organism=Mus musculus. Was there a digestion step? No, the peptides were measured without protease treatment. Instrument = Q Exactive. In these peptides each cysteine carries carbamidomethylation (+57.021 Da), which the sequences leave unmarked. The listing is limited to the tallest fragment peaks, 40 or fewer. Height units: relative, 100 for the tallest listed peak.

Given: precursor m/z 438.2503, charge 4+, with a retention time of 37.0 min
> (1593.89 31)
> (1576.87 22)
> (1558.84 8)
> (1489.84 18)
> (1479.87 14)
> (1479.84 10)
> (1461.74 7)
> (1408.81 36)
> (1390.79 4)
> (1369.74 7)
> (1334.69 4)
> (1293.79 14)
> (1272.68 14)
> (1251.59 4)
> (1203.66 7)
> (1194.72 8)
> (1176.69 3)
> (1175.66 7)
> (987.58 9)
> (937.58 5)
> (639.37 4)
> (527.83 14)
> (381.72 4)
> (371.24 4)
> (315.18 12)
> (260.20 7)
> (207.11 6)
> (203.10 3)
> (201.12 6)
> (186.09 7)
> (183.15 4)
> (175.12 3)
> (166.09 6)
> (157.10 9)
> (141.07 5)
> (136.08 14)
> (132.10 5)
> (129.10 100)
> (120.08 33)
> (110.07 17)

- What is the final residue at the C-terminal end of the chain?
  Leucine or isoleucine (L/I).

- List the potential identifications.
  * GVNADVEKHLELGKKL - 0.99

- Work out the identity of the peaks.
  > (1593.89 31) [y14]
> (1576.87 22) [y14-NH3]
> (1558.84 8) [n/a]
> (1489.84 18) [n/a]
> (1479.87 14) [n/a]
> (1479.84 10) [y13]
> (1461.74 7) [n/a]
> (1408.81 36) [y12]
> (1390.79 4) [n/a]
> (1369.74 7) [n/a]
> (1334.69 4) [n/a]
> (1293.79 14) [y11]
> (1272.68 14) [n/a]
> (1251.59 4) [n/a]
> (1203.66 7) [n/a]
> (1194.72 8) [y10]
> (1176.69 3) [n/a]
> (1175.66 7) [n/a]
> (987.58 9) [n/a]
> (937.58 5) [y8]
> (639.37 4) [n/a]
> (527.83 14) [n/a]
> (381.72 4) [n/a]
> (371.24 4) [n/a]
> (315.18 12) [n/a]
> (260.20 7) [y2]
> (207.11 6) [n/a]
> (203.10 3) [n/a]
> (201.12 6) [n/a]
> (186.09 7) [NA internal]
> (183.15 4) [n/a]
> (175.12 3) [n/a]
> (166.09 6) [n/a]
> (157.10 9) [b2]
> (141.07 5) [n/a]
> (136.08 14) [n/a]
> (132.10 5) [y1]
> (129.10 100) [a2]
> (120.08 33) [n/a]
> (110.07 17) [imm. H]

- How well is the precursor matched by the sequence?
  The m/z calculates to 438.2519, so the error is -3.6 ppm.

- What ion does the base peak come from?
  The peak at m/z 129.10 is a2: the first 2 residues (GV), charge 1+, minus CO.